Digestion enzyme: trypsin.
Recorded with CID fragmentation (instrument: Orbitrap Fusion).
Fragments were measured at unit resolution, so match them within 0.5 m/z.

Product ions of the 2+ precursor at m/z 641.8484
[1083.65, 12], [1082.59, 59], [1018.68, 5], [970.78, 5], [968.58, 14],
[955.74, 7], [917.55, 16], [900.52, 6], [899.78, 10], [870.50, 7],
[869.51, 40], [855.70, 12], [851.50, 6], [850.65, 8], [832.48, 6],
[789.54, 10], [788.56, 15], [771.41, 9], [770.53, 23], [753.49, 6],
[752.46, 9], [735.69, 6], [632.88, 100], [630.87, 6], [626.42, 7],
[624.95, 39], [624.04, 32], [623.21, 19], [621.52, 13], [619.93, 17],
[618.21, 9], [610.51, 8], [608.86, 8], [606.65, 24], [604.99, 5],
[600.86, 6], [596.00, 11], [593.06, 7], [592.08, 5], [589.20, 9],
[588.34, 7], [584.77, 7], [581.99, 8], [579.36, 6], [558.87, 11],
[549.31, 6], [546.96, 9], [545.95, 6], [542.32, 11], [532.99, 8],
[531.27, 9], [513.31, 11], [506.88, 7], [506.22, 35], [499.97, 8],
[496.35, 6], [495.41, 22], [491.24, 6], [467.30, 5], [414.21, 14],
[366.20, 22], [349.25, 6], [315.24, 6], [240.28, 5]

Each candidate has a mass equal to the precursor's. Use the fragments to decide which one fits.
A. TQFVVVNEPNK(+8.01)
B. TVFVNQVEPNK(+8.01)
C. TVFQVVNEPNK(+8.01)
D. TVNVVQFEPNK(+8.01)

D

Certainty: 99%
Annotation:
* 315.24 = b3
* 349.25 = y3-NH3
* 366.20 = y3
* 414.21 = b4
* 495.41 = y4 or b5-H2O
* 513.31 = b5
* 532.99 = y9-H2O++
* 632.88 = parent-H2O++
* 752.46 = y6-H2O
* 770.53 = y6
* 788.56 = b7
* 789.54 = b7 isotope
* 869.51 = y7
* 870.50 = y7 isotope
* 900.52 = b8-NH3
* 917.55 = b8
* 968.58 = y8
* 1082.59 = y9
* 1083.65 = y9 isotope